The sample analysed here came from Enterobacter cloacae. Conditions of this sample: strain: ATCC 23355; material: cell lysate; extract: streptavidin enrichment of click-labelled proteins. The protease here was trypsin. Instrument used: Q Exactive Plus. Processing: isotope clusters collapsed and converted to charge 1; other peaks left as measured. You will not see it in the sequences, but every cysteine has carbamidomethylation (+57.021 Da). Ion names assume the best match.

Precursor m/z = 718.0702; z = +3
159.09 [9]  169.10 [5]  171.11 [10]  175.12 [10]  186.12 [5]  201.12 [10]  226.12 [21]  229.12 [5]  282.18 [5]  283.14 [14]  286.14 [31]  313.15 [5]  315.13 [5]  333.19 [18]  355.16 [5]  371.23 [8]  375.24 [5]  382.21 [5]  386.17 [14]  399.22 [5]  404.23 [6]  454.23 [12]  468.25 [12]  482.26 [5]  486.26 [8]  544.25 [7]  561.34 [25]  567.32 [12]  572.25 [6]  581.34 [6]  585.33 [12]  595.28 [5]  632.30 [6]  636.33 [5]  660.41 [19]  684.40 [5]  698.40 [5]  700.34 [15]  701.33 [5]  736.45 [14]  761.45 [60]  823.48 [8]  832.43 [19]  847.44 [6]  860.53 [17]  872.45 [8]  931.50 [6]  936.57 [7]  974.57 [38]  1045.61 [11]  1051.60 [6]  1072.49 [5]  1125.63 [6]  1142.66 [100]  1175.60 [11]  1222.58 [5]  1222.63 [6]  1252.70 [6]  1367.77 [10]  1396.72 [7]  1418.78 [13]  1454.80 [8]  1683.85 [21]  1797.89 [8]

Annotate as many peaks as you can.
175.12: y1+
375.24: y3+
561.34: y5+
660.41: y6+
761.45: y7+
860.53: y8+
974.57: y9+
1045.61: y10+
1142.66: y11+
1367.77: y13+
684.40: y13++
1454.80: y14+
171.11: b2+
286.14: b3+
399.22: b4+
486.26: b5+
585.33: b6+
1125.63: y11-NH3+
1252.70: y12-H2O+
468.25: b5-H2O+
567.32: b6-H2O+
371.23: a4+
169.10: int PA
201.12: int IS
226.12: int PQ
229.12: int DI
283.14: int PAN
313.15: int SPQ
382.21: int PANV

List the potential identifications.
VADISVISPQPANVTVSVLSR
Estimated confidence: confident, 99%